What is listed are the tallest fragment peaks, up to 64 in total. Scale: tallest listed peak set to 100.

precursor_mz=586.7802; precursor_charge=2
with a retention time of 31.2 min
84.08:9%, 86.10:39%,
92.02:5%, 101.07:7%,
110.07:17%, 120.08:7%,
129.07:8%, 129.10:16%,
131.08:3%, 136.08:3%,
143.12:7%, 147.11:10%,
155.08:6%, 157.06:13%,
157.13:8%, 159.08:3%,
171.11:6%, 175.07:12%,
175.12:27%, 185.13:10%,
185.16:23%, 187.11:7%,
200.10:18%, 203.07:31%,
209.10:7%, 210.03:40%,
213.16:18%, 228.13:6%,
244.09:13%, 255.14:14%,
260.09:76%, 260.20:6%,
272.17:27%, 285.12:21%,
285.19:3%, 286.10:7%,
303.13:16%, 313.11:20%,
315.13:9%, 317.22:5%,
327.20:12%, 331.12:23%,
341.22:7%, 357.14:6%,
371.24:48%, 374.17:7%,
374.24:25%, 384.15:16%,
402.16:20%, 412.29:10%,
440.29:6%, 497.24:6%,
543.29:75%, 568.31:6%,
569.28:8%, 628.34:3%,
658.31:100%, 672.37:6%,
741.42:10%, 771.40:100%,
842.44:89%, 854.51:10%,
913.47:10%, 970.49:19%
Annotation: y6 = 658.31, y7 = 771.40, y8 = 842.44, b3 = 260.09, y5 = 543.29, y3 = 371.24, imm L/I = 86.10, b2 = 203.07, y1 = 175.12, y2 = 272.17, b4 = 331.12, b5 = 402.16, b4-H2O = 313.11, y10 = 970.49, int. GAA = 200.10, b5-H2O = 384.15, a4 = 303.13, y2-NH3 = 255.14, int. DGA = 244.09, a2 = 175.07, int. AL = 185.13, y9 = 913.47, int. DGAA = 315.13, int. AL-CO = 157.13, int. GA = 129.07, int. GA-CO = 101.07, a5 = 374.17, b6-H2O = 497.24
Best candidate: SDGAALDGDVPR (very high)
Modified residues: none
Elemental formula: C47H77N15O20
Mass error: -0.9 ppm
Protein: Mycothiol-dependent maleylpyruvate isomerase (RAM_03965, A0A9R0U692)
Residues: 219-230
Protein's organism: Amycolatopsis mediterranei
Observed mass: 1171.546 Da

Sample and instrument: Source organism: Amycolatopsis mediterranei S699. Digest: trypsin. Run on Q Exactive.